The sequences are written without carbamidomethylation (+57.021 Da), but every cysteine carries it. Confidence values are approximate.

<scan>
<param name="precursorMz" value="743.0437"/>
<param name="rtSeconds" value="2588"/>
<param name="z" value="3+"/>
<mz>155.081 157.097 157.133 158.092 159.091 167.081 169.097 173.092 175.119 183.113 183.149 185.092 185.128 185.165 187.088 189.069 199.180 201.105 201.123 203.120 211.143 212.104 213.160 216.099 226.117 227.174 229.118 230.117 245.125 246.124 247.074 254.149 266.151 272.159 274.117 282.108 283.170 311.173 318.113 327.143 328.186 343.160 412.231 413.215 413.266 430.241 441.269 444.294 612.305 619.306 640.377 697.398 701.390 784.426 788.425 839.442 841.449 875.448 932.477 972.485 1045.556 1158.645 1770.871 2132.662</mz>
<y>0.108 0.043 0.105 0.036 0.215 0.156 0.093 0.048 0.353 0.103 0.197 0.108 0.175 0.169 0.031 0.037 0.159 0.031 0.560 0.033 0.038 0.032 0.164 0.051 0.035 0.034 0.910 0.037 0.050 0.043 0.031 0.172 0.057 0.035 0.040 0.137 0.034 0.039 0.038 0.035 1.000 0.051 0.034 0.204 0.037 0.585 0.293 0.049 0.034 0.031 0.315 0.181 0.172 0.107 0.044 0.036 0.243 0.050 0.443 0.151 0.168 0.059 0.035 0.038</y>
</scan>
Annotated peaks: 175.119 y1 | 430.241 y4 | 640.377 y6 | 697.398 y7 | 784.426 y8 | 841.449 y9 | 185.128 b2 | 272.159 b3 | 972.485 b10 | 158.092 y1-NH3 | 245.125 y2-NH3 | 412.231 y4-H2O | 413.215 y4-NH3 | 254.149 b3-H2O | 612.305 b6-H2O | 839.442 b9-H2O | 157.133 a2 | 343.160 int AGVD | 159.091 immonium W
Interpretation: IASWATAGVDPSVMGSGPIPASR
Probability correct: 90%
Other contenders: nothing close
Modifications: none
Calculated mass: 2226.1103 Da
Explained intensity: 34%
Cleavages seen: 9 of 22
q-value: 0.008
Protein: Beta-ketothiolase (LMG27198_11200, A0A9W6GS91)
Measured neutral mass: 2226.109 Da
Residues the ladder does not order: I1-A2, W4-D10, P11-M14, P18-I19, P20-S22

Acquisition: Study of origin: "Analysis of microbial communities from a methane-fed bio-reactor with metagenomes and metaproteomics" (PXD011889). Sample details: organism: bioreactor microbial community (Methylocystis, Pseudoxanthomonas, Meiothermus); treatment: methane with selenate as electron acceptor. Digestion protease: trypsin. Acquisition details: instrument Q Exactive Plus, fragmentation HCD.